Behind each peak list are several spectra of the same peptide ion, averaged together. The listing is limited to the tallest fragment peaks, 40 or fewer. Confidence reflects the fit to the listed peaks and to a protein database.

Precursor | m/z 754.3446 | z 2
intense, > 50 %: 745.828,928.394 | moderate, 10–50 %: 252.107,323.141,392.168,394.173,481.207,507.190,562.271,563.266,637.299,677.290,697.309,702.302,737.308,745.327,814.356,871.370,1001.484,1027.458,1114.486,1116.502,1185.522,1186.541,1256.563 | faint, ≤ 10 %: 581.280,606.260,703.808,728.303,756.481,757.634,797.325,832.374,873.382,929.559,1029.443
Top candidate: NHAASVGGHAVDGC[Carbamidomethyl]R (high)
Modifications: carbamidomethylation on C14
Molecular formula: C59H94N24O21S
Matched intensity: 89%
Peak assignments: b(2) (252.107), b(3) (323.141), y(3) (392.168), b(4) (394.173), b(5) (481.207), y(4) (507.190), b(6)-H2O (562.271), b(6)-H2O+i (563.266), y(5) (606.260), b(7) (637.299), y(6) (677.290), y(14)(2+) (697.309), p-H2O(2+) (745.327), p-NH3(2+) (745.828), y(7)-NH3 (797.325), y(7) (814.356), y(8) (871.370), y(9) (928.394), b(11) (1001.484), y(10) (1027.458), y(11) (1114.486), b(12) (1116.502), y(12) (1185.522), y(12)+i (1186.541), y(13) (1256.563)

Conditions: In terms of species, the sample is from Zea mays. Frag. method: CID.